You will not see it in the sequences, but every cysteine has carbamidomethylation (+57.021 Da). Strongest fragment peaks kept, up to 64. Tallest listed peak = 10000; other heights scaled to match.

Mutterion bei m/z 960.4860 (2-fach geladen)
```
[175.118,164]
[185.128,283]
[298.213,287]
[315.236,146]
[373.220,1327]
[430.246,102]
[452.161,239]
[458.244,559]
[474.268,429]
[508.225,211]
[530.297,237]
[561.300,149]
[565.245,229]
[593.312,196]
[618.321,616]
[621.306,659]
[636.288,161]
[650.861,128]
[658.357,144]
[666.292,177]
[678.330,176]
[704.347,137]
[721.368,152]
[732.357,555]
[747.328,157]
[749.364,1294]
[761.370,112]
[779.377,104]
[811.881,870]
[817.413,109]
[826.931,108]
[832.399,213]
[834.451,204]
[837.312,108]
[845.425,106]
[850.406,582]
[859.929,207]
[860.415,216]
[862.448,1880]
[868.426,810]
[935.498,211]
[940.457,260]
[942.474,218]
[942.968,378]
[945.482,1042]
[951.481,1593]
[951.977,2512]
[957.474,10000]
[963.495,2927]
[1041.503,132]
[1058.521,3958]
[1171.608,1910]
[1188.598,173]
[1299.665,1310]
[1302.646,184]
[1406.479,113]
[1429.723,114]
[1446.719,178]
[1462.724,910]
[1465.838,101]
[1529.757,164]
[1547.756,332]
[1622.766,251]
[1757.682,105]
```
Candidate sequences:
* ALLCYQLTPQNGSTPTR (high)
Modifications: only the fixed ones; Molecular formula: C82H134N24O27S; Theoretical neutral mass: 1918.9571 Da; Precursor mass error: +0.2 ppm; Backbone bonds with an ion: 14 of 16
Assignments: y1 (175.12); b2 (185.13); b3 (298.21); y3 (373.22); a4 (430.25); internal CYQ (452.16); b4 (458.24); y4 (474.27); y5 (561.30); internal LCYQ (565.25); a5 (593.31); y6 (618.32); b5 (621.31); a6 (721.37); y7 (732.36); b6 (749.36); y14 2+ (811.88); a7 (834.45); b7-NH3 (845.43); y8 (860.42); b7 (862.45); y15 2+ (868.43); a8 (935.50); y9-NH3 (940.46); b8-H2O (945.48); precursor-H2O 2+ (951.48); precursor-NH3 2+ (951.98); y9 (957.47); b8 (963.50); y10-NH3 (1041.50); y10 (1058.52); y11 (1171.61); b10 (1188.60); y12 (1299.67); b11 (1302.65); b13 (1446.72); y13 (1462.72); b14-H2O (1529.76); b14 (1547.76); y14 (1622.77)

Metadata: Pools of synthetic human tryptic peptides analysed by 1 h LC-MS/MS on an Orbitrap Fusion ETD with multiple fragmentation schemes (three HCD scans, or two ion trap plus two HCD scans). Sample conditions: run type: standard. Frag. method: HCD. Material: synthetic peptides.